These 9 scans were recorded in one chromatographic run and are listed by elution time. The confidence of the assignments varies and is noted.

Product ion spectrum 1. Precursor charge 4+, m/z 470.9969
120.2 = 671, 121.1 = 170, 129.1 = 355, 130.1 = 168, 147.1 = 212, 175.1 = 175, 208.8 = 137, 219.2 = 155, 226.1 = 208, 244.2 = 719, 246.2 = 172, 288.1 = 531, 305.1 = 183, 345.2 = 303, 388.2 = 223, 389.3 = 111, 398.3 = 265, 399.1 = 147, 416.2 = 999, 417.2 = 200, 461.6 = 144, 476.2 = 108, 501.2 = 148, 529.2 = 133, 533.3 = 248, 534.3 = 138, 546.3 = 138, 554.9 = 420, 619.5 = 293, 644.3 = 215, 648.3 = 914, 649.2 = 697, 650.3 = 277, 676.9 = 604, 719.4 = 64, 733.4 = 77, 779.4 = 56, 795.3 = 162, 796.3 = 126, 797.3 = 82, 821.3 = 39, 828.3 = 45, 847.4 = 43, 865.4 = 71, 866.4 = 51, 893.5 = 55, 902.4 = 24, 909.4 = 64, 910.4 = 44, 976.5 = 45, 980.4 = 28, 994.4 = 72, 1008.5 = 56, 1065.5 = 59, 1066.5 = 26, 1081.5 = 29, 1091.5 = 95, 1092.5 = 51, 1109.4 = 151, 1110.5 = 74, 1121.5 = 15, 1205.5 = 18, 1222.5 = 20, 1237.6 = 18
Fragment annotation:
- y1 +K, 147.1
- y2 +P, 244.2
- y3 +T, 345.2
- y9^2, 554.9
- y10 +E, 1237.6
- y10^2, 619.5
- y11^2 +N(deam), 676.9
- y12^2 +L, 733.4
- b2 +RM, 288.1
- b3 +Q, 416.2
- b3^2, 208.8
- b4 +L, 529.2
- b5 +N(deam), 644.3
- b7 +EE, 902.4
- b11^2, 719.4
- y2-H2O, 226.1
- a3, 388.2
- a1 or y1-H2O, 129.1
- b3 13C, 417.2
Assignment: RMQLN(deam)EELRHEVTPK, 99%
PTMs: deamidation on N5
Calculated mass: 1879.9574 Da

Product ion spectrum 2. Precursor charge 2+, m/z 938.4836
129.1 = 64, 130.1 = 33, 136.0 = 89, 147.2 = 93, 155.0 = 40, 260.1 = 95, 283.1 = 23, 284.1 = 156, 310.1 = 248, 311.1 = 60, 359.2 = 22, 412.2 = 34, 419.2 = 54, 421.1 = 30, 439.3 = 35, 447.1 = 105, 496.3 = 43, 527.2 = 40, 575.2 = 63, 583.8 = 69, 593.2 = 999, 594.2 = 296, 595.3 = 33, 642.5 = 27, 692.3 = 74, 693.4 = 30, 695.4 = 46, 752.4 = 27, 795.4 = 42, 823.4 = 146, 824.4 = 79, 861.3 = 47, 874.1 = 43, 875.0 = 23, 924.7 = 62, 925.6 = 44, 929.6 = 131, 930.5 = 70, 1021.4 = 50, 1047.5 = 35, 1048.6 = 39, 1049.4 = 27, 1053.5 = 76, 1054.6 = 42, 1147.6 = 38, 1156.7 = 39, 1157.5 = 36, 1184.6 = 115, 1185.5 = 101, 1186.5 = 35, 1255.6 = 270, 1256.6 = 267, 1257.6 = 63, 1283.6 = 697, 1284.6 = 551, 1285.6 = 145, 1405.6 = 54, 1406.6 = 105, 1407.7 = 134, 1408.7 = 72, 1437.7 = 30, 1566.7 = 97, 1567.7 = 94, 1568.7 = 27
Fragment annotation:
- y1 +K, 147.2
- y2 +Y, 310.1
- y3 +E, 439.3
- y4 +G, 496.3
- y5 +P, 593.2
- y6 +V, 692.3
- y9 +PTY, 1053.5
- b4, 527.2
- b6 +PA, 695.4
- b7 +G, 752.4
- b8 +A, 823.4
- b8^2, 412.2
- b10 +PT, 1021.4
- b11 +Y, 1184.6
- b12 +V, 1283.6
- b14 +PG, 1437.7
- b15 +E, 1566.7
- y1-H2O, 129.1
- y3-H2O, 421.1
- y5-H2O, 575.2
- b2-NH3, 283.1
- a8, 795.4
- a11, 1156.7
- a12, 1255.6
- p-H2O^2, 929.6
- immonium Y, 136.0
- y5 13C, 594.2
- y6 13C, 693.4
- b8 13C, 824.4
- y9 13C, 1054.6
- b11 13C, 1185.5
- b12 13C, 1284.6
- b15 13C, 1567.7
Assignment: (ac)-EKINPAGAPTYVPGEYK, 85%; or none of these, 15%
PTMs: acetylation on the N-terminus
Calculated mass: 1874.9414 Da

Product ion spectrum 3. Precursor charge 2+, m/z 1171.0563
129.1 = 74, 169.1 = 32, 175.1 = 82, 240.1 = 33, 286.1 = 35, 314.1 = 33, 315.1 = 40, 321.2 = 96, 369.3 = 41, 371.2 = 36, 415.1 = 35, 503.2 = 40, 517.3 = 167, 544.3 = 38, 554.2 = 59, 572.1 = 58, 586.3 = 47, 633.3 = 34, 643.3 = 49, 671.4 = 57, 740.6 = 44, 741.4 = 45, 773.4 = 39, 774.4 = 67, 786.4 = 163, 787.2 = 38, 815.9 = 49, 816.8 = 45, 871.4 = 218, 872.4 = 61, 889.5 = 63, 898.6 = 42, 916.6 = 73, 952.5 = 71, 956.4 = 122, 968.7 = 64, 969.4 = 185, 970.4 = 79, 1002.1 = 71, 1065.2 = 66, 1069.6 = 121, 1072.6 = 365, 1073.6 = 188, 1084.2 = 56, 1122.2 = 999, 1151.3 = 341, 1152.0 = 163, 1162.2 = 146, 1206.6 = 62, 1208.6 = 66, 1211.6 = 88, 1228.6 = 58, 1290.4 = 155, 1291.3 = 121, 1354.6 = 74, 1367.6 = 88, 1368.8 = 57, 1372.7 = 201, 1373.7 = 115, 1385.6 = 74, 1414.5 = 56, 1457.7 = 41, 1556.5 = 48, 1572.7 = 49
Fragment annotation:
- y3 +SSK, 321.2
- y5 +PV, 517.3
- y9, 969.4
- y13, 1385.6
- b3 +GKE, 315.1
- b6 +KEV, 671.4
- b7 +D, 786.4
- b9 +GL, 956.4
- b10 +L, 1069.6
- b13 +TSD, 1372.7
- y1-H2O, 129.1
- y6-H3PO4, 586.3
- y8-H3PO4, 774.4
- y9-H3PO4, 871.4
- y13-H2O, 1367.6
- y15-H3PO4, 1457.7
- b2-NH3, 169.1
- b5-H2O, 554.2
- b13-H2O, 1354.6
- a5, 544.3
- p-H3PO4^2, 1122.2
- p-H2O^2, 1162.2
- b7 13C, 787.2
- y9 13C, 970.4
- b13 13C, 1373.7
Assignment: GKEKEVDGLLTSDPMGS(ph)PVSSK, 95%
PTMs: phosphorylation on S17
Calculated mass: 2340.0920 Da

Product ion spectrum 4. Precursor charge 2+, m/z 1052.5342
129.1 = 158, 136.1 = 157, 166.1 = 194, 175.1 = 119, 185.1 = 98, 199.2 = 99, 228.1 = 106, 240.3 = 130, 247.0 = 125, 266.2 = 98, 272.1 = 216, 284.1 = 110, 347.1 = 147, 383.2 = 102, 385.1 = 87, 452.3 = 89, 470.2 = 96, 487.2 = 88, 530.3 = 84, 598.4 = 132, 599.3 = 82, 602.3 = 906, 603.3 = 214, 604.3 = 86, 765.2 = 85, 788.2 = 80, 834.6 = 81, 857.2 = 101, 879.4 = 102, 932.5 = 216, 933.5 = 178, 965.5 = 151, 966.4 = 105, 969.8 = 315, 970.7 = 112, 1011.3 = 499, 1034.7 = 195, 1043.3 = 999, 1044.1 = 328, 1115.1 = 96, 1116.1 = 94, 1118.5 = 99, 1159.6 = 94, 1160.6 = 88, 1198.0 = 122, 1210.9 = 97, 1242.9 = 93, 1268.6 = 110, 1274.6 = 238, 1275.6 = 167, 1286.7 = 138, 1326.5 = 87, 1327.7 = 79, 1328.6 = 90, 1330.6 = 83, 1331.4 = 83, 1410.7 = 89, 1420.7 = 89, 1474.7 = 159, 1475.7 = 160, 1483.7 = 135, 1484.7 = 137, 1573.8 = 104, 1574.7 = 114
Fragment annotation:
- y1 +R, 175.1
- y2 +P, 272.1
- y4 +NT, 487.2
- y9, 932.5
- y11 +VE, 1160.6
- y12 +N(deam), 1275.6
- y14 +SI, 1475.7
- y15 +V, 1574.7
- b2 +VM(ox), 247.0
- b5 +PSV, 530.3
- y4-NH3, 470.2
- p-H2O^2, 1043.3
Assignment: VM(ox)PSVVSIN(deam)VEGSTTVNTPR, 90%
PTMs: oxidation on M2 and deamidation on N9
Calculated mass: 2103.0518 Da

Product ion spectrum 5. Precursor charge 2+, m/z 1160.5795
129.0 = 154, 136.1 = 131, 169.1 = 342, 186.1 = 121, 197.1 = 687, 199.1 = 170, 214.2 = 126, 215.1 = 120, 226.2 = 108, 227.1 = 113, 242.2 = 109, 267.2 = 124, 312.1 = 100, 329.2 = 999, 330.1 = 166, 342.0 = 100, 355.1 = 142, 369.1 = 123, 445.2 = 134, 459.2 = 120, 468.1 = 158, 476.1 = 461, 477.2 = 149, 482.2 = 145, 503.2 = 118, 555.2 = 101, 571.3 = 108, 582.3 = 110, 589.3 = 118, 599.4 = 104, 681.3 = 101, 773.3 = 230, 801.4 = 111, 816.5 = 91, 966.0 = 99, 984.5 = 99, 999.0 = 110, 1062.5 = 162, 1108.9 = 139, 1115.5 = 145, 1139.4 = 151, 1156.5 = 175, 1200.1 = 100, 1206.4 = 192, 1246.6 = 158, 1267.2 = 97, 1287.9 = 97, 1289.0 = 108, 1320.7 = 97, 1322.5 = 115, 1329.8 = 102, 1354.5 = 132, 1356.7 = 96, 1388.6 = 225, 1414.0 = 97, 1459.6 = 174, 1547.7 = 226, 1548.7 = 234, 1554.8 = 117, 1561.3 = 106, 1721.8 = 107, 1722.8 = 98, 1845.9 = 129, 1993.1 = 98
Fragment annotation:
- y3 +PVN, 329.2
- y4 +F, 476.1
- y7 +PAE, 773.3
- y10 +RGE, 1115.5
- y14, 1459.6
- y16 +FD, 1721.8
- b2 +LI, 227.1
- b3 +D, 342.0
- b6 +GTV, 599.4
- b15, 1547.7
- y3-NH3, 312.1
- y4-NH3, 459.2
- b5-H2O, 482.2
- a2, 199.1
- a6, 571.3
- y4 13C, 477.2
- b15 13C, 1548.7
- y16 13C, 1722.8
Assignment: LIDGTVFDSSVARGEPAEFPVN, 90%
PTMs: none
Calculated mass: 2319.1383 Da
Cleavage: one end was not made by the enzyme

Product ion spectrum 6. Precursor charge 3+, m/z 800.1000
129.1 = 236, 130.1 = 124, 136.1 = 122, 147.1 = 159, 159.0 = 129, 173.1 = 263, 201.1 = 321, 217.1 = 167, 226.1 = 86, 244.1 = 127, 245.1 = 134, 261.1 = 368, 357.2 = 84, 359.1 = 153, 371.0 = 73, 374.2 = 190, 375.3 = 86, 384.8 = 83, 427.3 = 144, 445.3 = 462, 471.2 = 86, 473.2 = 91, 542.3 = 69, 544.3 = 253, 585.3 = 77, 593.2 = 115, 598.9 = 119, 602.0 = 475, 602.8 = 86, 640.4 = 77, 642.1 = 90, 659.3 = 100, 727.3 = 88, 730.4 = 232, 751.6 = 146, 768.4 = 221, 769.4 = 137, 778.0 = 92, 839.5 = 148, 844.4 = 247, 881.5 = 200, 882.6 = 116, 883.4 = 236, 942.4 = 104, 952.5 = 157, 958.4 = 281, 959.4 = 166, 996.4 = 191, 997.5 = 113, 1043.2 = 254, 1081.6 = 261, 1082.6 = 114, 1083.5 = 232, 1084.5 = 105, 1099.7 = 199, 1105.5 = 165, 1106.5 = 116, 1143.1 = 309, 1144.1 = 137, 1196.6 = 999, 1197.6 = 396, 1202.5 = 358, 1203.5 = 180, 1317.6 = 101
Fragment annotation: no ion series assigned
Assignment: unknown

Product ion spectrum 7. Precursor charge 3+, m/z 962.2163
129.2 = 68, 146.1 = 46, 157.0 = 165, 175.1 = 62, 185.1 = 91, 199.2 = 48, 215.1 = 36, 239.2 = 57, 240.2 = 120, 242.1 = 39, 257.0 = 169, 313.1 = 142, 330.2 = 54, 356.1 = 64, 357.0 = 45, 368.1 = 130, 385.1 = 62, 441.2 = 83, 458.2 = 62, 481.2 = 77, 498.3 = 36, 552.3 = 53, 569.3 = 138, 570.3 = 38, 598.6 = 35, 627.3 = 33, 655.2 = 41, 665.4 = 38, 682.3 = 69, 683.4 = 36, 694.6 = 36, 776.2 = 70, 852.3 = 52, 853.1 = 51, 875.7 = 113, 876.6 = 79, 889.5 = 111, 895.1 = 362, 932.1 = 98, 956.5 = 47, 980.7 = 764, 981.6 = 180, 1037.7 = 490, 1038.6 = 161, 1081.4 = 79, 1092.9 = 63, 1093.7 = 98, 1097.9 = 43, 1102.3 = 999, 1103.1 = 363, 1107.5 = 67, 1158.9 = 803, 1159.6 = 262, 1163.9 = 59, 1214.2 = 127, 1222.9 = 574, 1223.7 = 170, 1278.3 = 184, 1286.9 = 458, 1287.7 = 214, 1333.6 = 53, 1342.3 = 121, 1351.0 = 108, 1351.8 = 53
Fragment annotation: no ion series assigned
Assignment: not identified

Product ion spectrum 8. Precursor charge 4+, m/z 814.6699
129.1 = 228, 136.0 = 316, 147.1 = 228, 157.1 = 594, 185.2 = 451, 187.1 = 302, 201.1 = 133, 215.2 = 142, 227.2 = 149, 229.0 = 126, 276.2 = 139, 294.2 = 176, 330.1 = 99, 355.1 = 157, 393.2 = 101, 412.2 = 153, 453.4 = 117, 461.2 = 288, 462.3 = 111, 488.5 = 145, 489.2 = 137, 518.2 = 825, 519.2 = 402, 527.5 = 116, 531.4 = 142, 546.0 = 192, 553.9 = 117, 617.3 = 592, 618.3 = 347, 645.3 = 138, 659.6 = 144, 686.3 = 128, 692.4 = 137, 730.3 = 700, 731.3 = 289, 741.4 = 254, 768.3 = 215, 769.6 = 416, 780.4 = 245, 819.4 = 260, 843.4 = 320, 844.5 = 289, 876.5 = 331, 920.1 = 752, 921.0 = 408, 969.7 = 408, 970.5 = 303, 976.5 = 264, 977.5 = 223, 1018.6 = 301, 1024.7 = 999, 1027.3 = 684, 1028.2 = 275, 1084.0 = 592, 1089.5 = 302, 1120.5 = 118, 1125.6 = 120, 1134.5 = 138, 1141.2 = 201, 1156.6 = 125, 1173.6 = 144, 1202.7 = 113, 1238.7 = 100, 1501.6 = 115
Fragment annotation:
- y1 +K, 147.1
- y2 +F, 294.2
- y3 +V, 393.2
- y13^2, 769.6
- y15^2 +DV, 876.5
- y16^2 +S, 920.1
- y17^2 +V, 969.7
- y18^2 +D, 1027.3
- y19^2 +L, 1084.0
- b2 +AI, 185.2
- b8, 976.5
- b8^2, 489.2
- b9 +L, 1089.5
- b10 +L, 1202.7
- b11^2 +D, 659.6
- y1-H2O, 129.1
- y2-H2O, 276.2
- b3-H2O, 330.1
- a2, 157.1
- y14^2 or a7, 819.4
- immonium Y, 136.0
Assignment: AIYTQRNELLDVSDVSETINSIREDVFK via the M+1 peak, 95%
PTMs: none
Calculated mass: 3253.6467 Da

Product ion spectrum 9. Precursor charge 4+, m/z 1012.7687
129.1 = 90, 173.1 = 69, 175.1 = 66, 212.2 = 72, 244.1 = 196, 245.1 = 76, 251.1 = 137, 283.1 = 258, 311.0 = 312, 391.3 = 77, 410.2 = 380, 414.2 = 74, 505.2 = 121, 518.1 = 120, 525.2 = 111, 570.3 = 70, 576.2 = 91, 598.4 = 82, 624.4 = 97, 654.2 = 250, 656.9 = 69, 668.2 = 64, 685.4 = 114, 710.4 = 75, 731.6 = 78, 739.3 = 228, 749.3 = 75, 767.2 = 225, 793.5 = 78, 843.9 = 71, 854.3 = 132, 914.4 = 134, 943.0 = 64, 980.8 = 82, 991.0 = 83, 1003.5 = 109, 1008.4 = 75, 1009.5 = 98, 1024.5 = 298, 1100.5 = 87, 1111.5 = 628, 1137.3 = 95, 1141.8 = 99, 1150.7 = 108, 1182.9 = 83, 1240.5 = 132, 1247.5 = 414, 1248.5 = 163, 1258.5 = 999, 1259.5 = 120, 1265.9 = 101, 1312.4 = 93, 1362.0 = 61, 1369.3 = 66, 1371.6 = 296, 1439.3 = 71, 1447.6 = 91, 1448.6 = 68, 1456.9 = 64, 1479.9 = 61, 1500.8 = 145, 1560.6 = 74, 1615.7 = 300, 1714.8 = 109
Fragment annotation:
- y1 +R, 175.1
- y11, 1312.4
- y11^2, 656.9
- y20^2, 1111.5
- b2 +LH, 251.1
- b3 +Y, 414.2
- b5 +AL, 598.4
- b21^2, 1182.9
- a5, 570.3
- y12^2 or b18^3, 685.4
- b32^3 or y31^3, 1150.7
Assignment: LHYALVDEVDSILIDEARTPLIISGPAEDSSEMYKR via the M+2 peak, 90%
PTMs: none
Calculated mass: 4045.0354 Da

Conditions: Proteolysis was carried out with trypsin. Instrument: Orbitrap Fusion (fragmentation by HCD). Fragment masses are of low resolution, good to about 0.5 m/z.